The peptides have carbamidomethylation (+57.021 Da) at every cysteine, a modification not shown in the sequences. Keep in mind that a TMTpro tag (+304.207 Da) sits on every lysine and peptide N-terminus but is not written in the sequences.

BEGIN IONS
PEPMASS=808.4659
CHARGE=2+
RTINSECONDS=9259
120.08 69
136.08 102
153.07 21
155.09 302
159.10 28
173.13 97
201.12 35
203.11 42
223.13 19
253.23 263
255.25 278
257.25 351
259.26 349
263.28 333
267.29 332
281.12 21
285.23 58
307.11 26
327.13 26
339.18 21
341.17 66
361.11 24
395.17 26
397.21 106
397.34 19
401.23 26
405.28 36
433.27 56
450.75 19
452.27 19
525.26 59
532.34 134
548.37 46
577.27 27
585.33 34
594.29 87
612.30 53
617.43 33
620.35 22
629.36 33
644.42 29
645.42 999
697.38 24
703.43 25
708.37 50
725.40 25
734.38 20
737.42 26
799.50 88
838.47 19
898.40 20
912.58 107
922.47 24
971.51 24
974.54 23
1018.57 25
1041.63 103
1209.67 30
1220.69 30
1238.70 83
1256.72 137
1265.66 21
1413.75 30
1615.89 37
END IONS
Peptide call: QVIPGLEQSLLD
Assignment confidence: 0.99
Modifications: only the fixed ones | Theoretical neutral mass: 1614.9153 Da | Bonds covered: 7 of 11 | Protein: peptidylprolyl isomerase (Fkbp11, A0A9J7FAH4) | Protein positions: 91-102 | Precursor neutral mass: 1614.917 Da | Peptide ends: one end was not made by the enzyme
Labelled peaks:
397.21: internal PGLE
405.28: a1
433.27: b1
525.26: internal PGLEQ
532.34: b2
612.30: internal PGLEQS
617.43: a3
645.42: b3
799.50: b5
912.58: b6
971.51: y9
1041.63: b7
1238.70: b9-H2O
1256.72: b9

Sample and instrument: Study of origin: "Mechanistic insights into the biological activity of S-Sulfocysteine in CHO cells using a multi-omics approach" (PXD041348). Sampled organism(s): Cricetulus griseus. Recorded for this sample: run type: fraction series; strain: CHO-K1 GS; material: cells; extract: tryptic peptides, high pH reversed-phase fraction; fraction: fraction 2. Protease: trypsin. Instrument for these spectra: timsTOF Pro.